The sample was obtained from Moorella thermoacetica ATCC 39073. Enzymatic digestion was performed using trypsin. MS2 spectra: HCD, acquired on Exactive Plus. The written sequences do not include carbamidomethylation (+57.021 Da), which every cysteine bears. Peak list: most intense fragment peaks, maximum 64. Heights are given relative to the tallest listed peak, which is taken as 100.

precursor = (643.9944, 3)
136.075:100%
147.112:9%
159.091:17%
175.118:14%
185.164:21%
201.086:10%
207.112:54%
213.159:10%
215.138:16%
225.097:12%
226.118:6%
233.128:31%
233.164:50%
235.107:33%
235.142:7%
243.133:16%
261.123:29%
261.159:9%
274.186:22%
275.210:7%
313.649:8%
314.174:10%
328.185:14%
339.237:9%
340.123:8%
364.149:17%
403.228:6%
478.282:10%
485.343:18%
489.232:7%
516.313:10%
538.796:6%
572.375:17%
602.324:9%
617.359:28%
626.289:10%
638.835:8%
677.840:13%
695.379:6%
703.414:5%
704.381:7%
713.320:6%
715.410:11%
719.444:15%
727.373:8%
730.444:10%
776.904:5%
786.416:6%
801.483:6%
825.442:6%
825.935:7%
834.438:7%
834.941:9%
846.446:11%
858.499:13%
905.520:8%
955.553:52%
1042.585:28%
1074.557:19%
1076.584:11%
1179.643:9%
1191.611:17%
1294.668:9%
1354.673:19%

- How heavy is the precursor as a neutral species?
  Mass (neutral) 1928.961 Da, computed as (m/z − 1.00728) × 3.

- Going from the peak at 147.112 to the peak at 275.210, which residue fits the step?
  The spacing comes out at 128.098. That corresponds to lysine (K), residue mass 128.095.

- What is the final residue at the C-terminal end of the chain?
  Lysine, symbol K.

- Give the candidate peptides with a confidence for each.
  YAELVYDGNWFSPLKK
Match probability: 99%

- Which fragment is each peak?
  {"136.075": "immonium Y", "147.112": "y1", "159.091": "immonium W", "207.112": "a2", "235.107": "b2", "275.210": "y2", "339.237": "int. PLK", "364.149": "b3", "485.343": "y4", "538.796": "y9(2+)", "572.375": "y5", "677.840": "y11(2+)", "719.444": "y6", "727.373": "y12(2+)", "905.520": "y7", "1076.584": "y9", "1191.611": "y10", "1354.673": "y11"}

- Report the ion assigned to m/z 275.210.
  It is y2 at m/z 275.210: the last 2 residues (KK), charge 1+.

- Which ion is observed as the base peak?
  The signal at m/z 136.075 is annotated immonium Y: the immonium ion of tyrosine.

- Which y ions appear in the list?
  y1, y2, y4, y5, y6, y7, y9, y10, y11 and y12.

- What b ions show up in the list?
  b2 and b3.